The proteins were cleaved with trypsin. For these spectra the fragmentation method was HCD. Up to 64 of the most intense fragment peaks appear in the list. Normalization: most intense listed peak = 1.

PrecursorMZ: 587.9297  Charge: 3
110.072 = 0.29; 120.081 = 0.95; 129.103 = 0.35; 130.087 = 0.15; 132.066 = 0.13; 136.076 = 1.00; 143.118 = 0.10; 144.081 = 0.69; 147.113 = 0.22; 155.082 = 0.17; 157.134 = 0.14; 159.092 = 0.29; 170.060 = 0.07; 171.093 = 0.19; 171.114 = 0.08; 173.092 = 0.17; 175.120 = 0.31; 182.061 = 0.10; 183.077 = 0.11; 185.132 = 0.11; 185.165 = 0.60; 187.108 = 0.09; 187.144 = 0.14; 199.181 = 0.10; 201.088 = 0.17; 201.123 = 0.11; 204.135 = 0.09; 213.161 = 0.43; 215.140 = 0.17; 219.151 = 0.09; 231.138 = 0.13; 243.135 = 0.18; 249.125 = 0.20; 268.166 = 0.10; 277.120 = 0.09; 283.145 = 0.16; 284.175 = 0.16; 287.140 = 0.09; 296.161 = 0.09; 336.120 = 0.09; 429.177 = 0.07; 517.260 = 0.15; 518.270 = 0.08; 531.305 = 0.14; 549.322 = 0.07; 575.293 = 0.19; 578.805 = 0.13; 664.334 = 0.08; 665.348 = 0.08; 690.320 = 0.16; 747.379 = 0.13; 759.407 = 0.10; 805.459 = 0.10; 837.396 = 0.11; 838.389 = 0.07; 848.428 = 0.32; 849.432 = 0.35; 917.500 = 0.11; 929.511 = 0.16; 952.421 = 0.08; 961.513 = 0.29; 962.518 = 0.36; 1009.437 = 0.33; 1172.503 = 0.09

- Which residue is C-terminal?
  K, that is, lysine.

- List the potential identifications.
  {"EAIEFYGDFDGSFHK": "firm"}

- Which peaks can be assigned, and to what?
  {"imm H": 110.072, "imm F": 120.081, "y1-H2O": 129.103, "y1-NH3": 130.087, "imm Y": 136.076, "y1": 147.113, "a2": 173.092, "b2-H2O": 183.077, "b2": 201.088, "y2": 284.175, "b3-H2O": 296.161, "int YGD": 336.120, "y4": 518.270, "y5": 575.293, "y6": 690.320, "y7": 837.396, "y8": 952.421, "y9": 1009.437, "y10": 1172.503}
Likely co-fragmented peptide: VLITTDVWAR, charge 2, m/z 587.33; its peaks: y1 175.120, b2 213.161, y4 531.305, y6 747.379, y7 848.428, y8 961.513